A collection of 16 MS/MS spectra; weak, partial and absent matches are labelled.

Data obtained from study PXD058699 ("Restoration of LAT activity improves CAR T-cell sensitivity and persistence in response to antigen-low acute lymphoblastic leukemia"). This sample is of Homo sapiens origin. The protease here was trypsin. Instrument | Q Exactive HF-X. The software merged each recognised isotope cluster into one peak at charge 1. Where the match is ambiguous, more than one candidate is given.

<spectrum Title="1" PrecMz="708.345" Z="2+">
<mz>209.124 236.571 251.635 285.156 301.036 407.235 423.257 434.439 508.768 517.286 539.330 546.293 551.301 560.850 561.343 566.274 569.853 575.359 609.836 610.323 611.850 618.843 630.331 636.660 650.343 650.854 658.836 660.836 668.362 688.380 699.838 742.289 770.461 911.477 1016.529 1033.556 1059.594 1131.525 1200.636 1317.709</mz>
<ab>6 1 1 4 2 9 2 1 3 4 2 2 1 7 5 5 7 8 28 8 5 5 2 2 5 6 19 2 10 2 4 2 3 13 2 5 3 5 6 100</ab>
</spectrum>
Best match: NGLPGSR[Label:13C(6)]PGS[Phospho]PER[Label:13C(6)]
Chance of being right: 0.85
Also possible: anything else 0.15
Ions assigned: b(3)+ (285.156), y(3)+ (407.235), y(10)-H3PO4++ (517.286), y(10)++ (566.274), y(6)-H3PO4+ (630.331), b(7)+ (688.380), precursor-NH3++ (699.838), b(10)-H3PO4+ (911.477), y(10)-H3PO4+ (1033.556), y(10)+ (1131.525)

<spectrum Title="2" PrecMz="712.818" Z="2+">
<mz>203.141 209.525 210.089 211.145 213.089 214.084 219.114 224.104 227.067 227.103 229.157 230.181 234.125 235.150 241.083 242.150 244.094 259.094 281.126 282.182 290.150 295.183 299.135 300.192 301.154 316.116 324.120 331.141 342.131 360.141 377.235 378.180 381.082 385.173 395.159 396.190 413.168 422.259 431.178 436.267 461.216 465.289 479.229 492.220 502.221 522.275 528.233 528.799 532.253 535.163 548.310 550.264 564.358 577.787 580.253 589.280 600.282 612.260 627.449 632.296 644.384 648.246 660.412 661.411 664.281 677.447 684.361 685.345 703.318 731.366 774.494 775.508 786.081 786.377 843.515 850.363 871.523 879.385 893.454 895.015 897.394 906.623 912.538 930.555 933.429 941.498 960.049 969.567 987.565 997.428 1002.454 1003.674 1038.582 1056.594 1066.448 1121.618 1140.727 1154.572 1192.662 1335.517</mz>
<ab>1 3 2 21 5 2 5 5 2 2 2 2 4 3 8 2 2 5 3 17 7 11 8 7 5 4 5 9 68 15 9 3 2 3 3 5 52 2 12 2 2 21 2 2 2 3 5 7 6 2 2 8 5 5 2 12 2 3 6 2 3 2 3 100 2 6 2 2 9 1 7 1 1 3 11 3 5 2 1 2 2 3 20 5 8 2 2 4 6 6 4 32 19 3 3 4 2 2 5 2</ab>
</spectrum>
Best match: ATS[Phospho]GSS[Phospho]LPVGINR[Label:13C(6)]
Chance of being right: 0.85
Also possible: AT[Phospho]SGSS[Phospho]LPVGINR[Label:13C(6)] 0.10
Ions assigned for the first candidate: y(2)+ (295.183), b(4)-H3PO4+ (299.135), y(8)-H3PO4++ (422.259), y(4)+ (465.289), y(5)+ (564.358), y(11)-H3PO4++ (577.787), y(6)-NH3+ (644.384), y(6)+ (661.411), y(7)+ (774.494), y(7)+ 13C (775.508), y(8)-H3PO4+ (843.515), y(9)-H3PO4+ (930.555), y(8)+ (941.498), y(10)-H3PO4+ (987.565), y(11)-H3PO4+ (1154.572)

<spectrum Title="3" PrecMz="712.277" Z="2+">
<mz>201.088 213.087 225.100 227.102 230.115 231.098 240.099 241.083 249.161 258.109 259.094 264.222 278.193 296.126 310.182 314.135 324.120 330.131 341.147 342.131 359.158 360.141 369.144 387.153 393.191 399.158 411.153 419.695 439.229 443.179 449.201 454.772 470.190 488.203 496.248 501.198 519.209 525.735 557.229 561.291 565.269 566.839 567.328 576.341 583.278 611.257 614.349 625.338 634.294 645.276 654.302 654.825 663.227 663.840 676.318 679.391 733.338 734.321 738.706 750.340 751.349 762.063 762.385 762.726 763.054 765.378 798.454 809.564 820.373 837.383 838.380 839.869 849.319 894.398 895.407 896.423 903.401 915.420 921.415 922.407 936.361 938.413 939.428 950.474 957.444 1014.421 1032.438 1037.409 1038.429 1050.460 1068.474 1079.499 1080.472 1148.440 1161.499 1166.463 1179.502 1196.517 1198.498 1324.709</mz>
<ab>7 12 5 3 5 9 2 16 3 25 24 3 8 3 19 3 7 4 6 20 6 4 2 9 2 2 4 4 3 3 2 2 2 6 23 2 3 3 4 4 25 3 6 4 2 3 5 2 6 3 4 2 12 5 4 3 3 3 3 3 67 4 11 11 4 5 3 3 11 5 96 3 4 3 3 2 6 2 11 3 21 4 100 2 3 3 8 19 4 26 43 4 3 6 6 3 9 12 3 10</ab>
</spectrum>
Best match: GAEETSWS[Phospho]GEER[Label:13C(6)]
Chance of being right: 0.99
Ions assigned: int. AE (201.088), int. ET-H2O (213.087), a(3)+ (230.115), int. ET (231.098), b(3)-H2O+ (240.099), int. EE-H2O (241.083), b(3)+ (258.109), int. EE (259.094), y(2)+ (310.182), int. AEE (330.131), int. EET-H2O (342.131), a(4)+ (359.158), int. EET (360.141), b(4)-H2O+ (369.144), b(4)+ (387.153), y(7)-H3PO4++ (419.695), y(3)+ (439.229), b(5)-H2O+ (470.190), b(5)+ (488.203), y(4)+ (496.248), y(8)++ (519.209), b(6)-H2O+ (557.229), y(5)-H3PO4+ (565.269), y(6)-H3PO4+ (751.349), y(7)-H3PO4+ (838.380), y(6)+ (849.319), y(7)+ (936.361), y(8)-H3PO4+ (939.428), y(8)+ (1037.409), y(8)+ 13C (1038.429), y(9)-H3PO4+ (1068.474), y(9)-H2O+ (1148.440), y(9)+ (1166.463)

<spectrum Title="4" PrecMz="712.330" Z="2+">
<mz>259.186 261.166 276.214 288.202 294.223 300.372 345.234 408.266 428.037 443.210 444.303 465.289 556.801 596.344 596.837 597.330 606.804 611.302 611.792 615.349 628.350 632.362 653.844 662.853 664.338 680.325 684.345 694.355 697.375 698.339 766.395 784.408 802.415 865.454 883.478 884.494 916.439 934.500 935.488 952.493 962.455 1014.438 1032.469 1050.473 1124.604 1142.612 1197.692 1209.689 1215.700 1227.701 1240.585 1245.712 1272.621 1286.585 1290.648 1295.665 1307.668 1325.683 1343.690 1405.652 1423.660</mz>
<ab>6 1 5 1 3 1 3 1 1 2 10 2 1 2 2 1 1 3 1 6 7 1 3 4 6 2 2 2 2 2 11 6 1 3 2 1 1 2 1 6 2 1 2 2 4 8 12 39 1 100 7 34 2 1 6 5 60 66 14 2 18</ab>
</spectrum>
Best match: LR[Label:13C(6)]S[Phospho]VSS[Phospho]YGNIR[Label:13C(6)]
Chance of being right: 0.50
Also possible: LR[Label:13C(6)]S[Phospho]VS[Phospho]SYGNIR[Label:13C(6)] 0.40
Ions assigned for the first candidate: b(2)-NH3+ (259.186), b(2)+ (276.214), y(2)+ (294.223), b(3)-H3PO4+ (345.234), y(3)+ (408.266), b(3)+ (443.210), b(4)-H3PO4+ (444.303), y(4)+ (465.289), y(10)-H3PO4++ (606.804), b(5)-H2O+ (611.302), y(5)+ (628.350), y(6)-H3PO4+ (697.375), b(6)-H3PO4+ (698.339), y(7)-H3PO4+ (784.408), y(8)-H3PO4+ (883.478), y(8)-H3PO4+ 13C (884.494), b(9)-H3PO4+ (1032.469), y(9)-H3PO4+ (1050.473), precursor+ (1423.660)

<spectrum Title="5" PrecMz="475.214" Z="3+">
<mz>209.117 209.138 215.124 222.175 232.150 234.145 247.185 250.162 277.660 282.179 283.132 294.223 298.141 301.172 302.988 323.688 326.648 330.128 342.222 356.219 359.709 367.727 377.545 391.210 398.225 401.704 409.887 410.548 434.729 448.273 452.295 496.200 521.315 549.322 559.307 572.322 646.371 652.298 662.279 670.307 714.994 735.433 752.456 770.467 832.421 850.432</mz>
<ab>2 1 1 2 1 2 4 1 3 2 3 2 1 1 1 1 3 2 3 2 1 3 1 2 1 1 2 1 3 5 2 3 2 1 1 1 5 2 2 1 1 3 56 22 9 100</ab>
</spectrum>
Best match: R[Label:13C(6)]S[Phospho]PSPS[Phospho]PTPEAK[Label:2H(4)]
Chance of being right: 0.35
Also possible: R[Label:13C(6)]S[Phospho]PS[Phospho]PSPTPEAK[Label:2H(4)] 0.30; R[Label:13C(6)]SPS[Phospho]PS[Phospho]PTPEAK[Label:2H(4)] 0.15; anything else 0.20
Ions assigned for the first candidate: y(2)+ (222.175), b(2)-H3PO4+ (232.150), y(6)++ (323.688), b(2)+ (330.128), y(4)+ (448.273), b(4)-H2O+ (496.200), y(5)+ (549.322), y(6)+ (646.371)

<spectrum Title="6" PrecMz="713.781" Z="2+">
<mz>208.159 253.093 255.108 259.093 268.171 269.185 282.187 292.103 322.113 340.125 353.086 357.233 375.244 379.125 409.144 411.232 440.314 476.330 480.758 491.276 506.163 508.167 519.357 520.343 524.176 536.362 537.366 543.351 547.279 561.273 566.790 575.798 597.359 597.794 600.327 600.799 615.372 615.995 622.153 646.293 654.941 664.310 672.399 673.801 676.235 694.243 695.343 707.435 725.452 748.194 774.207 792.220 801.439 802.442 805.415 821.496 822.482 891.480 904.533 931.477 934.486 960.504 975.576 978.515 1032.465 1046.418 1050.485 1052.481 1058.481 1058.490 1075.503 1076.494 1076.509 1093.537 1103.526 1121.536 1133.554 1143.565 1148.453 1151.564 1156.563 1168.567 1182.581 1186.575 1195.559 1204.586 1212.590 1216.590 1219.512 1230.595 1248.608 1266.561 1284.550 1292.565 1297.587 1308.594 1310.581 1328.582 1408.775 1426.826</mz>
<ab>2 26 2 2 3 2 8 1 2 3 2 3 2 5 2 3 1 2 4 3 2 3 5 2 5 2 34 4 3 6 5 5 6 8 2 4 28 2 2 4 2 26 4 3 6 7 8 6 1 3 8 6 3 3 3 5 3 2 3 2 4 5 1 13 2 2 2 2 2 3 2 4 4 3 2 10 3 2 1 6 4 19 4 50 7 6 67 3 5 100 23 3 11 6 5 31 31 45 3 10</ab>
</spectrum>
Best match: HDSS[Phospho]DTS[Phospho]PPR[Label:13C(6)]R[Label:13C(6)]
Chance of being right: 0.70
Also possible: HDS[Phospho]SDTS[Phospho]PPR[Label:13C(6)]R[Label:13C(6)] 0.10; HDSS[Phospho]DT[Phospho]SPPR[Label:13C(6)]R[Label:13C(6)] 0.05
Ions assigned for the first candidate: b(2)+ (253.093), b(3)-H2O+ (322.113), b(3)+ (340.125), b(4)-H3PO4+ (409.144), y(3)+ (440.314), y(4)-H2O+ (519.357), y(4)-NH3+ (520.343), b(5)-H3PO4+ (524.176), y(4)+ (537.366), b(5)+ (622.153), y(6)-H3PO4+ (707.435), b(7)-H3PO4+ (792.220), y(6)+ (805.415), y(9)-H3PO4+ (1076.494), b(10)-H3PO4+ (1148.453)

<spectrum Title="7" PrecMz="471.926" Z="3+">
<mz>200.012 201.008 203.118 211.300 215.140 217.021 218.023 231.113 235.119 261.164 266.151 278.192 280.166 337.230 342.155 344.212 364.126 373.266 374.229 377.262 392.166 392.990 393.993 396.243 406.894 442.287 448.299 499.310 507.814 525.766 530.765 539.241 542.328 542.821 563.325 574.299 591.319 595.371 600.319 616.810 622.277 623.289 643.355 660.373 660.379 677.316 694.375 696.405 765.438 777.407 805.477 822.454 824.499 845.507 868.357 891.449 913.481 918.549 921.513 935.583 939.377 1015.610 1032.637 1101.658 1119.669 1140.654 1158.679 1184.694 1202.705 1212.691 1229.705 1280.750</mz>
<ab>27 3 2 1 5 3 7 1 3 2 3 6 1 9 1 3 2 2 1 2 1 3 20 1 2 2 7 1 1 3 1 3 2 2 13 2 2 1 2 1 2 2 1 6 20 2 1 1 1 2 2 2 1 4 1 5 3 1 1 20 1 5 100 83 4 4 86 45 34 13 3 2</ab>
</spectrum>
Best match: LTS[Phospho]PLR[Label:13C(6)]PPEGVR[Label:13C(6)]
Chance of being right: 0.99
Ions assigned: b(2)+ (215.140), y(3)+ (337.230), b(3)-H2O+ (364.126), int. PLR[Label:13C(6)] (373.266), y(9)-H2O++ (507.814), b(9)-NH3++ (530.765), y(5)+ (563.325), y(10)-H2O++ (591.319), y(10)++ (600.319), y(6)-NH3+ (643.355), y(6)+ (660.379), int. PLR[Label:13C(6)]PPE (696.405), y(7)-NH3+ (805.477), y(8)-NH3+ (918.549), y(8)+ (935.583), y(9)-NH3+ (1015.610), y(9)+ (1032.637), y(10)-H3PO4+ (1101.658), y(11)-H3PO4+ (1202.705)

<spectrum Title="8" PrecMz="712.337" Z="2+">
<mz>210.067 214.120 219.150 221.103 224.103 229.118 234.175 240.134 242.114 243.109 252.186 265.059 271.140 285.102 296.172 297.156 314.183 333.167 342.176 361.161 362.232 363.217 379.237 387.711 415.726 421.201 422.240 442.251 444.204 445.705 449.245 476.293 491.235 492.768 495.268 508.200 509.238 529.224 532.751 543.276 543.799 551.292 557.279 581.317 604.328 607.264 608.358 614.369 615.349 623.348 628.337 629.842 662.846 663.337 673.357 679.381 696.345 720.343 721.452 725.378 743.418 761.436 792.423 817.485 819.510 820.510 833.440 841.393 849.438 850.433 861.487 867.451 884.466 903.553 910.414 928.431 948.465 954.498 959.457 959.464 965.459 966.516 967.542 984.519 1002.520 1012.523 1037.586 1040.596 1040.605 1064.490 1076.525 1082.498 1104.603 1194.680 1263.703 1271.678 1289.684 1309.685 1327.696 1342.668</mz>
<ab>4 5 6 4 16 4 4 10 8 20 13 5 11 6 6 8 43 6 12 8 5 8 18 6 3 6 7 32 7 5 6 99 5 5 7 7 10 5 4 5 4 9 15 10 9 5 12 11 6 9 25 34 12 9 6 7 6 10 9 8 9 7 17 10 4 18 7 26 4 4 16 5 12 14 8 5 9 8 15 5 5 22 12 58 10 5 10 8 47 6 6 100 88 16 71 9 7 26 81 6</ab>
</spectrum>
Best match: GGVGAPGSPST[Phospho]PPTR[Label:13C(6)]
Chance of being right: 0.55
Also possible: GGVGAPGSPS[Phospho]TPPTR[Label:13C(6)] 0.30; GGVGAPGS[Phospho]PSTPPTR[Label:13C(6)] 0.15
Ions assigned for the first candidate: b(3)+ (214.120), int. PGS-H2O (224.103), int. PGS (242.114), b(4)+ (271.140), a(5)+ (314.183), b(5)+ (342.176), y(3)+ (379.237), y(8)-H3PO4++ (415.726), y(7)++ (421.201), y(4)+ (476.293), y(10)-H3PO4++ (492.768), y(10)-H2O++ (532.751), precursor-H3PO4++ (663.337), y(7)-H3PO4+ (743.418), y(7)+ (841.393), y(8)-H2O+ (910.414), y(8)+ (928.431), y(10)-H3PO4+ (984.519), y(10)-H2O+ (1064.490), y(10)+ (1082.498)

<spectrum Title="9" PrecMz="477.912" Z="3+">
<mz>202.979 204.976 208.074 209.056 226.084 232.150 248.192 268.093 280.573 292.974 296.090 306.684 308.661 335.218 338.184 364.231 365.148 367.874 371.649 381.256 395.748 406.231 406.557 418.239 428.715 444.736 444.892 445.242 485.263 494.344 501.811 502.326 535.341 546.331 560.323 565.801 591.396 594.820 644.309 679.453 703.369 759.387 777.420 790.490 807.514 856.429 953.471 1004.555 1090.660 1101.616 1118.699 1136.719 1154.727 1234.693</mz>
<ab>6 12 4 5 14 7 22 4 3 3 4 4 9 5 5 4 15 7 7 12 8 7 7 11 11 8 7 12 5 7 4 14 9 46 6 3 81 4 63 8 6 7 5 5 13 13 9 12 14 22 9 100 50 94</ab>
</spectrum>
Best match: ENSPVQSIR[Label:13C(6)]S[Phospho]PK[Label:2H(4)]
Chance of being right: 0.50
Also possible: ENSPVQS[Phospho]IR[Label:13C(6)]SPK[Label:2H(4)] 0.50
Ions assigned for the first candidate: b(2)-H2O+ (226.084), y(2)+ (248.192), y(9)+++ (367.874), y(7)-NH3++ (444.736), precursor-H3PO4+++ (445.242), y(9)-H3PO4++ (502.326), y(10)++ (594.820), y(6)-H3PO4+ (679.453), y(6)+ (777.420), y(7)-H3PO4+ (807.514), y(8)+ (1004.555), y(10)-H3PO4+ (1090.660), y(9)+ (1101.616)

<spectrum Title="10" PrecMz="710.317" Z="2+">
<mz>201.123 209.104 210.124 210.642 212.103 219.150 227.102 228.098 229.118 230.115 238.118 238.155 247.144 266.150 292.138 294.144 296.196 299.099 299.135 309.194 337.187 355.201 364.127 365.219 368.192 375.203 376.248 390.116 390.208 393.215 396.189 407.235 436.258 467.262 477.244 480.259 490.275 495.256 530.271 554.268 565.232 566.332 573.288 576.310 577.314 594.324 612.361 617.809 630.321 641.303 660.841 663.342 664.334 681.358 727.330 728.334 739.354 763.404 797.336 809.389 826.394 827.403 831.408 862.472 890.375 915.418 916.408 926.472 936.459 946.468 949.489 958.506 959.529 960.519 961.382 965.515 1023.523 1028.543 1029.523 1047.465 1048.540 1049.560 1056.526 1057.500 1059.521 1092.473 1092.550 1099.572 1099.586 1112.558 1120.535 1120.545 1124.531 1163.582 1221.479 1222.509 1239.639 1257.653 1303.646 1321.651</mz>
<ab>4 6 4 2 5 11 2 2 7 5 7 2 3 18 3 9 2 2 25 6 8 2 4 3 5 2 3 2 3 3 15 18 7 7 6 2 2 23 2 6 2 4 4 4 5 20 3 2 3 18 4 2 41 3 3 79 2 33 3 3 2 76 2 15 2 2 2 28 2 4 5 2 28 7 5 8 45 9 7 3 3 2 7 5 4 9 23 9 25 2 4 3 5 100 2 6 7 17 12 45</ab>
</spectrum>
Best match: SAAS[Phospho]PVVSSM[Oxidation]PER[Label:13C(6)]
Chance of being right: 0.99
Ions assigned: b(3)-H2O+ (212.103), int. PE (227.102), b(3)+ (230.115), int. PVV (296.196), b(4)-H3PO4+ (299.135), int. S[Phospho]PV (364.127), y(3)-NH3+ (390.208), b(5)-H3PO4+ (396.189), y(3)+ (407.235), y(4)-CH4SO+ (490.275), b(6)-H3PO4+ (495.256), y(4)+ (554.268), b(7)-H3PO4+ (594.324), y(12)-H3PO4++ (617.809), y(5)+ (641.303), y(6)-CH4SO+ (664.334), b(8)-H3PO4+ (681.358), y(6)+ (728.334), y(7)-CH4SO+ (763.404), y(7)-H2O+ (809.389), y(7)+ (827.403), y(8)-CH4SO+ (862.472), b(10)-H3PO4+ (915.418), b(10)-H3PO4+ 13C (916.408), y(8)+ (926.472), y(9)-CH4SO+ (959.529), y(9)-CH4SO+ 13C (960.519), y(9)+ (1023.523), y(10)-H3PO4+ (1092.550), y(11)-H3PO4+ (1163.582), b(12)-H2O+ (1221.479)

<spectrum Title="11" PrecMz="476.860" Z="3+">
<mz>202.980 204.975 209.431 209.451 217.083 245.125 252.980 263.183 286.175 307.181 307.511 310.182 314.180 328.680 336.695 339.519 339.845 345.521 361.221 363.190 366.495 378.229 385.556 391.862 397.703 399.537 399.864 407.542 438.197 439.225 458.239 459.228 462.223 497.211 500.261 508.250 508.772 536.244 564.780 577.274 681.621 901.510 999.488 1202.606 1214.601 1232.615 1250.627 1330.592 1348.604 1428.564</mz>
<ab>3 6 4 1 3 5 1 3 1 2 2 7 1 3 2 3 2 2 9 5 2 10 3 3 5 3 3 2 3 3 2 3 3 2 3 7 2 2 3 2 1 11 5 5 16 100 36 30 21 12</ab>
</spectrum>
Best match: SEDR[Label:13C(6)]R[Label:13C(6)]S[Phospho]S[Phospho]EER[Label:13C(6)]
Chance of being right: 0.90
Ions assigned: b(2)+ (217.083), y(2)+ (310.182), b(5)++ (328.680), b(6)-H3PO4++ (363.190), y(7)+++ (366.495), y(3)+ (439.225), y(7)-H3PO4++ (500.261), y(4)-H3PO4+ (508.250), y(7)-H3PO4+ (999.488), precursor+ (1428.564)

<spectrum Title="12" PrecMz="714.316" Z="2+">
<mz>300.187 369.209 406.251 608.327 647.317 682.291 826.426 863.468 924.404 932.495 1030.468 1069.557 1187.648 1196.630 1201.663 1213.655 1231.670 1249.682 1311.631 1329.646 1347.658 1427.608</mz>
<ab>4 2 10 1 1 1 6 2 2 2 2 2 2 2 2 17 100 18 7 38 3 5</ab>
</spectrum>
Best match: R[Label:13C(6)]HS[Phospho]TSSLS[Phospho]PQR[Label:13C(6)]
Chance of being right: 0.65
Also possible: R[Label:13C(6)]HS[Phospho]TSS[Phospho]LSPQR[Label:13C(6)] 0.10; R[Label:13C(6)]HS[Phospho]TS[Phospho]SLSPQR[Label:13C(6)] 0.05; anything else 0.20
Ions assigned for the first candidate: b(2)+ (300.187), b(3)-H3PO4+ (369.209), y(3)+ (406.251), y(8)-H3PO4+ (863.468), b(8)-H3PO4+ (924.404), y(9)-H3PO4+ (1030.468), precursor+ (1427.608)

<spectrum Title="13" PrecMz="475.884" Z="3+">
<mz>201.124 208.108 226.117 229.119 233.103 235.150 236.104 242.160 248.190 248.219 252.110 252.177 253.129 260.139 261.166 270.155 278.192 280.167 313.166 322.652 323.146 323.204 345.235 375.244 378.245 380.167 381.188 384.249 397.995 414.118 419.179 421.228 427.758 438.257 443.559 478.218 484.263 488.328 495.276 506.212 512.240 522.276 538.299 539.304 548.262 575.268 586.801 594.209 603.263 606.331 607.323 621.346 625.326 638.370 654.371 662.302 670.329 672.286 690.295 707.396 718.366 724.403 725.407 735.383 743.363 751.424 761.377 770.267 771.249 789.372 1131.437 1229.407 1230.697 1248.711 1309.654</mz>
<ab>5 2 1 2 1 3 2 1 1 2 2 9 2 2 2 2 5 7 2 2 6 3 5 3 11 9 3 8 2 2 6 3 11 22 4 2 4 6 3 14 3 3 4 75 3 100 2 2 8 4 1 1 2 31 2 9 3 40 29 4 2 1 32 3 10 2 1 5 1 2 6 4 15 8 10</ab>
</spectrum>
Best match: HGGAGGS[Phospho]PSVTWAR[Label:13C(6)]
Chance of being right: 0.99
Ions assigned: int. VT (201.124), y(2)-NH3+ (235.150), b(3)+ (252.110), y(2)+ (252.177), y(4)++ (270.155), b(4)+ (323.146), b(5)+ (380.167), b(6)-H2O+ (419.179), y(3)-NH3+ (421.228), y(3)+ (438.257), b(7)-H3PO4+ (506.212), y(4)-NH3+ (522.276), y(4)+ (539.304), b(8)-H3PO4+ (603.263), y(5)-NH3+ (621.346), y(5)+ (638.370), b(9)-H3PO4+ (690.295), y(6)-H2O+ (707.396), y(6)+ (725.407), b(9)-H2O+ (770.267), b(10)-H3PO4+ (789.372)

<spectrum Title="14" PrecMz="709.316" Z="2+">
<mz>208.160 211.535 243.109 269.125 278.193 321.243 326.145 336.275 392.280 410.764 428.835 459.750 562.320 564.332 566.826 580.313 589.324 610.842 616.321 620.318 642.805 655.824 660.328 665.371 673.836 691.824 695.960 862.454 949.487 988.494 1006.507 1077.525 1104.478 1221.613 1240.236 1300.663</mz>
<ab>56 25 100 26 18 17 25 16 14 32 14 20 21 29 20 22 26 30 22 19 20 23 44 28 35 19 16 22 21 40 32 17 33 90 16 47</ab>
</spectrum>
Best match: GNAAGSS[Phospho]QTGDALGK[Label:2H(4)]
Chance of being right: 0.80
Also possible: GNAAGS[Phospho]SQTGDALGK[Label:2H(4)] 0.15
Ions assigned for the first candidate: y(2)+ (208.160), b(3)+ (243.109), y(3)+ (321.243), y(4)+ (392.280), y(6)+ (564.332), precursor-H3PO4++ (660.328), y(7)+ (665.371), y(9)-H3PO4+ (862.454), y(10)-H3PO4+ (949.487), y(11)-H3PO4+ (1006.507), y(11)+ (1104.478)

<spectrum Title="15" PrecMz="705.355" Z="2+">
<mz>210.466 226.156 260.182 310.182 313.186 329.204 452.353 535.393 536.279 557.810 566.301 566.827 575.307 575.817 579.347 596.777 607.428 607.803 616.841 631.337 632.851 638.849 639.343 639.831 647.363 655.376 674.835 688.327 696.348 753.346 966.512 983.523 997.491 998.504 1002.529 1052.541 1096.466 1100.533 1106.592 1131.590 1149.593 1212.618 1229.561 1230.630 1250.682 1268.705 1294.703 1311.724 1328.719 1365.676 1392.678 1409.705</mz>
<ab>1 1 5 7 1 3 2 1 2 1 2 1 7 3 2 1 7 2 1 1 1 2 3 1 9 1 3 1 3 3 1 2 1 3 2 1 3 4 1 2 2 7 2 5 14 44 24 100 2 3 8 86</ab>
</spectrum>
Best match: R[Label:13C(6)]PS[Phospho]PSR[Label:13C(6)]TPEER[Label:13C(6)]
Chance of being right: 0.90
Ions assigned: b(2)+ (260.182), y(2)+ (310.182), b(3)-H3PO4+ (329.204), y(4)+ (536.279), b(10)-H3PO4++ (566.301), y(10)-H3PO4++ (575.307), y(10)-H3PO4++ 13C (575.817), precursor-H2O++ (696.348), y(8)-NH3+ (966.512), y(8)+ (983.523), y(9)-H3PO4+ (1052.541), b(9)+ (1100.533), b(10)-H3PO4+ (1131.590), y(10)-H3PO4+ (1149.593), b(10)+ (1229.561), precursor+ (1409.705)

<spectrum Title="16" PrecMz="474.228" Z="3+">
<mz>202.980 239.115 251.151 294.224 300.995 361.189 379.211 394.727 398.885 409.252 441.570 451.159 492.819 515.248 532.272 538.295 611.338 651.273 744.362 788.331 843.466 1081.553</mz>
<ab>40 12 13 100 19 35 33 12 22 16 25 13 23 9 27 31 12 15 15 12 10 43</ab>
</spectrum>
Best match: GALHTVS[Phospho]HEDIR[Label:13C(6)]
Chance of being right: 0.90
Ions assigned: int. HT (239.115), int. LH (251.151), y(2)+ (294.224), b(4)-H2O+ (361.189), b(4)+ (379.211), y(3)+ (409.252), precursor-H3PO4+++ (441.570), b(10)-H3PO4++ (515.248), y(4)+ (538.295), y(6)-H3PO4+ (744.362), y(7)-H3PO4+ (843.466), y(9)-H3PO4+ (1081.553)